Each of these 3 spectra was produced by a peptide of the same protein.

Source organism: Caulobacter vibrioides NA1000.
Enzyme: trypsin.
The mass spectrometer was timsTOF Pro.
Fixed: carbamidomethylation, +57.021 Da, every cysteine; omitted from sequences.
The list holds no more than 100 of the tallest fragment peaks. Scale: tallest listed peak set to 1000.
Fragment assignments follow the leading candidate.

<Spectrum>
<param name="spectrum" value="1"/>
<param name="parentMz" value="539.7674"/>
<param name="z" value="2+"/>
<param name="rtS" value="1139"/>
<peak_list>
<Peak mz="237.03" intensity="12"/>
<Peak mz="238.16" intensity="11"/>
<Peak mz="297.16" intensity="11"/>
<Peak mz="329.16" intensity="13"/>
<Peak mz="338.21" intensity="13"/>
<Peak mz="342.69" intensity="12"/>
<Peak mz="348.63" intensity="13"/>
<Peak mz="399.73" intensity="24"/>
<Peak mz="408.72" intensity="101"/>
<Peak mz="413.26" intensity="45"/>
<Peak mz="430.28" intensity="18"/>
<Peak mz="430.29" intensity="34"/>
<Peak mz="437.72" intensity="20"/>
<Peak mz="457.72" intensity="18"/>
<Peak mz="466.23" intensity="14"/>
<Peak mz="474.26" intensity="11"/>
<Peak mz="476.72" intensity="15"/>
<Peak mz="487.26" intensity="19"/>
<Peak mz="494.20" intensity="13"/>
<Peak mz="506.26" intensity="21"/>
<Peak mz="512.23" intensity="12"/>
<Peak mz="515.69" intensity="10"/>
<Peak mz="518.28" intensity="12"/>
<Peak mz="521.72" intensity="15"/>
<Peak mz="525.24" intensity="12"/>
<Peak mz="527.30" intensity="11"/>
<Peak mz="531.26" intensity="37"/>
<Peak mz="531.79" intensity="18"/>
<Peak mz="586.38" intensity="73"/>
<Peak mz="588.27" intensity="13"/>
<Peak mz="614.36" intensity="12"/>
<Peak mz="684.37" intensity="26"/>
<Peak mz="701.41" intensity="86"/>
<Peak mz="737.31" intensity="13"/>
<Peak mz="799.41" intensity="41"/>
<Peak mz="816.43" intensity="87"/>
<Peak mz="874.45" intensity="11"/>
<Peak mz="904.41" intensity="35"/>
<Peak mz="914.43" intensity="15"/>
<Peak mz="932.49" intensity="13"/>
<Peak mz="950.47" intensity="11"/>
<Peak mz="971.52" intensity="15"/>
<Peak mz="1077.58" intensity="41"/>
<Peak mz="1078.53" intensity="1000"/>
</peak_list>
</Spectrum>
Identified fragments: y3 +VRR 430.29 | y5 +GV 586.38 | y6 +D 701.41 | y7 +D 816.43 | y7++ 408.72 | y8++ +D 466.23 | b8 904.41 | y3-NH3 413.26 | y6-NH3 684.37 | y6-NH3++ 342.69 | y7-NH3 799.41 | y8-NH3 914.43 | y8-NH3++ 457.72 | prec-NH3++ 531.26 | prec 1078.53
Best match: FDDDGVVRR (confident)

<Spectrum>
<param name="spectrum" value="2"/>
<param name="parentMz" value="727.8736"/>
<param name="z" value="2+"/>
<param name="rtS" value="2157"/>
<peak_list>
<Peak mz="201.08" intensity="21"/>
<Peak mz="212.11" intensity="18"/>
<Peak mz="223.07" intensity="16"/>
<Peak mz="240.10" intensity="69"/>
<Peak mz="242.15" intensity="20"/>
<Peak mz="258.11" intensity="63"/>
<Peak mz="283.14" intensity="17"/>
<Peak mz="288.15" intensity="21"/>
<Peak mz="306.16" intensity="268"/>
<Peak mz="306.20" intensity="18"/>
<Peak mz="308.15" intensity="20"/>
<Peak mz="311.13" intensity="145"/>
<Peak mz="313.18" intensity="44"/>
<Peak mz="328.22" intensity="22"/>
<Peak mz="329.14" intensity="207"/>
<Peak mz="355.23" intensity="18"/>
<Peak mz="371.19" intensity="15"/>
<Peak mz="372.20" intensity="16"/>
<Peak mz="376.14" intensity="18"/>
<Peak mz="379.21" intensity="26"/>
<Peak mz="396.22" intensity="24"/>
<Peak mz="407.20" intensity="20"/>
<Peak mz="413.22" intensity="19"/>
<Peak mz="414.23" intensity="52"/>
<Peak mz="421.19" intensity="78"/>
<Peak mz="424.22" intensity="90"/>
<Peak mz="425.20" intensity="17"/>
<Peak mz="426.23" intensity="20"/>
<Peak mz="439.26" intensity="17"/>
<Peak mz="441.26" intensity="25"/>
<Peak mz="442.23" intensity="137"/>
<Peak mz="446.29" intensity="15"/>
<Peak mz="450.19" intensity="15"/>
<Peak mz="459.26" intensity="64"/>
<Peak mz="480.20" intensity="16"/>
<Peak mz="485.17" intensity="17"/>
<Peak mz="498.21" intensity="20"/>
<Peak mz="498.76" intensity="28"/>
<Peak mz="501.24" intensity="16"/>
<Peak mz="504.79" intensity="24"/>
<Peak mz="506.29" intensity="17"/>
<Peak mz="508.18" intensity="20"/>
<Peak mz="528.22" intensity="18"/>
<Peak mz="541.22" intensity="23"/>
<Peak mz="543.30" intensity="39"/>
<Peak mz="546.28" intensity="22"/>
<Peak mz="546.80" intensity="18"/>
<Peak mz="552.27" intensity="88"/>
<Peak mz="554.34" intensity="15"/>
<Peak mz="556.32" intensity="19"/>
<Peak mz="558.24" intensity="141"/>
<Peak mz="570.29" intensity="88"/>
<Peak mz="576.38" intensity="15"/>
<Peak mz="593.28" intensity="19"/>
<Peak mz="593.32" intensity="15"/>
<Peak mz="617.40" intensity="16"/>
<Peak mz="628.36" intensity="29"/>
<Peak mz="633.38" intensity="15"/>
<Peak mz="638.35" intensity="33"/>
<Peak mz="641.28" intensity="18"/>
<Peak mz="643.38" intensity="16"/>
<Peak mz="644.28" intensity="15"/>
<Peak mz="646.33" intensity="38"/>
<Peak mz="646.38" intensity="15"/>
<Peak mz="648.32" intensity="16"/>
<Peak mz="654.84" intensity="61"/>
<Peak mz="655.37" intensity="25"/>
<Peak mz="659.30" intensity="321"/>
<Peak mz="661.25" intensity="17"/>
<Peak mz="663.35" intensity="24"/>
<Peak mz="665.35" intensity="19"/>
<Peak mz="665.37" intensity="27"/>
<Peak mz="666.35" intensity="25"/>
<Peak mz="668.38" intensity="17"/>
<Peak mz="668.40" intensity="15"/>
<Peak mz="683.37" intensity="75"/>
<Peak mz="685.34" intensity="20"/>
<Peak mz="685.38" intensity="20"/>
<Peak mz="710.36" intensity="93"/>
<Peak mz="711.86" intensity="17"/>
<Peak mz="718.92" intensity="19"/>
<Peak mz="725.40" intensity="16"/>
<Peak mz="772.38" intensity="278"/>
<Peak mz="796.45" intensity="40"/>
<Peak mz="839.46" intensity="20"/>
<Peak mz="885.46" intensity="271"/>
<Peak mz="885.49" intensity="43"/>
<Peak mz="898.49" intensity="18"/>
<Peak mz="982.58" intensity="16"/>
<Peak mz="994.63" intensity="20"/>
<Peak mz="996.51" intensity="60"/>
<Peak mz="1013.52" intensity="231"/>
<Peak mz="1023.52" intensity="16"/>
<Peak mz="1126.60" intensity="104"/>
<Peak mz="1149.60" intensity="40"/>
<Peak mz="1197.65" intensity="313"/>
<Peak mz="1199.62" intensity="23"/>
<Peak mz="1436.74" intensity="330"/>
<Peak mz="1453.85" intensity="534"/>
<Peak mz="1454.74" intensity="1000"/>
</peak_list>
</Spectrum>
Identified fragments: y2 +MR 306.16 | y3 +D 421.19 | y4 +H 558.24 | y5 +T 659.30 | y6 +L 772.38 | y7 +L 885.46 | y8 +Q 1013.52 | y9 +L 1126.60 | y10 +A 1197.65 | y11++ +Q 663.35 | b2 +EQ 258.11 | b3 +A 329.14 | b4 +L 442.23 | b5 +Q 570.29 | b6 +L 683.37 | b7 +L 796.45 | b10 +THD 1149.60 | y4-NH3 541.22 | y5-H2O 641.28 | y8-NH3 996.51 | y8-NH3++ 498.76 | y11-NH3++ 654.84 | b2-H2O 240.10 | b3-H2O 311.13 | b4-H2O 424.22 | b4-NH3 425.20 | b5-H2O 552.27 | b6-H2O 665.37 | b6-NH3 666.35 | a4 414.23 | a6 655.37 | prec 1454.74 | int. LLT 328.22 | int. LQL 355.23
Best match: EQALQLLTHDMR (confident)

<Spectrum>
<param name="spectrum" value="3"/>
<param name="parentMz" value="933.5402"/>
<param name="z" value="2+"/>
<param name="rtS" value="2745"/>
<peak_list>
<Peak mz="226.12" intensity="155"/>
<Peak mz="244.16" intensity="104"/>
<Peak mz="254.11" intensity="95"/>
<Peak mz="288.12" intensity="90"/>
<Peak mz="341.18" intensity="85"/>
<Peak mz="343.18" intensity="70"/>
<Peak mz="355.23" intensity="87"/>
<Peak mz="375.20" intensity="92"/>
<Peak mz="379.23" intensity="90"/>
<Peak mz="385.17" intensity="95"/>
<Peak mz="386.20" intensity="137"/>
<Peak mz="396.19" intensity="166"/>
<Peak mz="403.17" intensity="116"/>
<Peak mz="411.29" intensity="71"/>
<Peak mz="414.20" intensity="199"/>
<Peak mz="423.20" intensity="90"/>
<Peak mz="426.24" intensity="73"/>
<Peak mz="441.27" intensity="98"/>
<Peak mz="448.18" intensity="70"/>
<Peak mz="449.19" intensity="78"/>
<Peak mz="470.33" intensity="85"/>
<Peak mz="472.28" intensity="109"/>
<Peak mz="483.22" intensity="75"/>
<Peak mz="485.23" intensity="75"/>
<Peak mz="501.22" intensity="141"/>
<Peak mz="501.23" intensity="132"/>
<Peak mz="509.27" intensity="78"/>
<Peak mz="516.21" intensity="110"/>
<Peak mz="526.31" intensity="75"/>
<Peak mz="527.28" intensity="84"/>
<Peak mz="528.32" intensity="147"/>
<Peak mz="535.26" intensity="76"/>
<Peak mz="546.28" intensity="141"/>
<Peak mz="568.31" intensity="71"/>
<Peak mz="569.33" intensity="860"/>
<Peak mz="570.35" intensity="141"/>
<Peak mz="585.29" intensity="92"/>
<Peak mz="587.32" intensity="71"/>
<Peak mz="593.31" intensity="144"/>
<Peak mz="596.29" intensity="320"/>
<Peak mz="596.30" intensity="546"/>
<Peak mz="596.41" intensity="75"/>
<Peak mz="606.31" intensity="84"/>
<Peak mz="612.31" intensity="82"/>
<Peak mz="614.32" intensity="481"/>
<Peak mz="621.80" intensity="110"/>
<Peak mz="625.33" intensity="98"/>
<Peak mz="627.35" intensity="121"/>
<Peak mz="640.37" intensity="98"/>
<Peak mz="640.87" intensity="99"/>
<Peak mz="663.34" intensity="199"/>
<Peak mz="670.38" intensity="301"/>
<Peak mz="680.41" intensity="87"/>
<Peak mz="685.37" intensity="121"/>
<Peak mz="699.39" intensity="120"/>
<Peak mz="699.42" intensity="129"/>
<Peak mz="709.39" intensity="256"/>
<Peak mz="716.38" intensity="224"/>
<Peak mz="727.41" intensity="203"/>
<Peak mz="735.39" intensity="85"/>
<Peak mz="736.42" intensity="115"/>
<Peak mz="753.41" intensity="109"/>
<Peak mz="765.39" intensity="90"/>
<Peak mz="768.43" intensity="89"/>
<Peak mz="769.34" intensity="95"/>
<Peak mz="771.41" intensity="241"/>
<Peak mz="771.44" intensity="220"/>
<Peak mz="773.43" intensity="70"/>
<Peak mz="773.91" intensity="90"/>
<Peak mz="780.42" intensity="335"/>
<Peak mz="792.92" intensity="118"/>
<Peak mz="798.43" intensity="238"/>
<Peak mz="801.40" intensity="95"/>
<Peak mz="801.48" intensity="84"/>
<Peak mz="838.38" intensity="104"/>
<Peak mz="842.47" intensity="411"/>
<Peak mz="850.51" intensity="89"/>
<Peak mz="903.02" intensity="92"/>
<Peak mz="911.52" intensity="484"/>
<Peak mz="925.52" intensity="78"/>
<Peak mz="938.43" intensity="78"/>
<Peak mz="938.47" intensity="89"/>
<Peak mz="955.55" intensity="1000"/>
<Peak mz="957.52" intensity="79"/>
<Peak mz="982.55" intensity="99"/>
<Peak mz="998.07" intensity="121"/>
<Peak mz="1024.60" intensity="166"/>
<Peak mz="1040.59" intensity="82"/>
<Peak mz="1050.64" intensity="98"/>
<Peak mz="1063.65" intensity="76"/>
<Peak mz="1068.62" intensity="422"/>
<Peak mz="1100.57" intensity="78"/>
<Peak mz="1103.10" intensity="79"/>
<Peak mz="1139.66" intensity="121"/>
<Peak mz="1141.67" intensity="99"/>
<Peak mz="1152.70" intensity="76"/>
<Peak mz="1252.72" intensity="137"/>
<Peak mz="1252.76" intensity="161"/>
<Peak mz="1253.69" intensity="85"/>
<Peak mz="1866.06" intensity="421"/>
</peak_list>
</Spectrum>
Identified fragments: y4 472.28 | y5 +P 569.33 | y6 +T 670.38 | y7 +T 771.41 | y8 +A 842.47 | y9 +L 955.55 | y10 +L 1068.62 | y11 +A 1139.66 | y11++ 570.35 | y12 +L 1252.76 | b4 414.20 | b5 +S 501.23 | b6 +I 614.32 | b7 +L 727.41 | b8 +A 798.43 | b9 +L 911.52 | b10 +L 1024.60 | y7-H2O 753.41 | y10-H2O 1050.64 | y10-NH3++ 526.31 | b4-H2O 396.19 | b5-H2O 483.22 | b6-H2O 596.30 | b7-H2O 709.39 | b8-H2O 780.42 | prec 1866.06 | int. PQ 226.12 | int. PQTSI 527.28 | int. PQTSIL 640.37
Best match: SPQTSILALLATTPDLPK (fairly confident)

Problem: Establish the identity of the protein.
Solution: histidine kinase (CCNA_03436, A0A0H3CBK8).

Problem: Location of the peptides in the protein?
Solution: FDDDGVVRR (165-173), EQALQLLTHDMR (537-548), SPQTSILALLATTPDLPK (549-566).

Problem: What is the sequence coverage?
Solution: Coverage 5% (39/761 residues).